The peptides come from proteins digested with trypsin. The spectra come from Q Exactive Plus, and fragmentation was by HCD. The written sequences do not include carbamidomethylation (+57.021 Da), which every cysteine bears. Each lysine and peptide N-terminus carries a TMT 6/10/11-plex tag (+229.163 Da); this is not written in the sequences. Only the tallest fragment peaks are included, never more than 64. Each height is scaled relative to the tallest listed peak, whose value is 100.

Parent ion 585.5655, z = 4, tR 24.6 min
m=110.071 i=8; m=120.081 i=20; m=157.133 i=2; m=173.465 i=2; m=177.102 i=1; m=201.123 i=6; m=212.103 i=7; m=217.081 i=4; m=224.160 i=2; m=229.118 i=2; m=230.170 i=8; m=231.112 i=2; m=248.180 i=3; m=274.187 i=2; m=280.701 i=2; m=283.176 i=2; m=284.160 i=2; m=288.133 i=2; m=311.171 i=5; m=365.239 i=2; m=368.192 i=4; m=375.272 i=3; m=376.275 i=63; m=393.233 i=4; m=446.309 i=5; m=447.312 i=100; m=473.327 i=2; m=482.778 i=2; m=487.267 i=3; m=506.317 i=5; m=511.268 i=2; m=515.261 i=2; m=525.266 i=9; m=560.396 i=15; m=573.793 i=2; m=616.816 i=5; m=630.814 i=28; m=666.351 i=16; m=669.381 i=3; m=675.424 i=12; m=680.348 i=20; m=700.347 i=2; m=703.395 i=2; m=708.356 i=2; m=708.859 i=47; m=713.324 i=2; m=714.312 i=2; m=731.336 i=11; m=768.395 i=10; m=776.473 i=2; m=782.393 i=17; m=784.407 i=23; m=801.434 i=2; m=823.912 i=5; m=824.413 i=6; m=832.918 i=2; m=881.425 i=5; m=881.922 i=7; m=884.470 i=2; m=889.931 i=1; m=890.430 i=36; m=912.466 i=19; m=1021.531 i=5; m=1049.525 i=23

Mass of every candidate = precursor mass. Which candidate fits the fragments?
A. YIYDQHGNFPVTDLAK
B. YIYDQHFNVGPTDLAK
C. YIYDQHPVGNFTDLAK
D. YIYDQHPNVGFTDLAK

D.

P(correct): 0.99
Annotation:
110.071 immonium H
120.081 immonium F
201.123 internal-DL-CO
212.103 internal-PN
217.081 internal-TD
224.160 y_2++
229.118 internal-DL
230.170 cleaved tag
280.701 y_3++
311.171 internal-PNV
365.239 a_1
368.192 internal-PNVG
376.275 y_1
393.233 b_1
447.312 y_2
506.317 b_2
515.261 internal-PNVGF
525.266 b_6++
560.396 y_3
573.793 b_7++
630.814 b_8++
669.381 b_3
675.424 y_4
680.348 b_9++
700.347 b_10-NH3++
708.859 b_10++
776.473 y_5
782.393 b_11++
784.407 b_4
823.912 b_12-H2O++
824.413 b_12-H2O++ iso1
832.918 b_12++
881.425 b_13-H2O++
881.922 b_13-NH3++
884.470 a_5
890.430 b_13++
912.466 b_5
1021.531 a_6
1049.525 b_6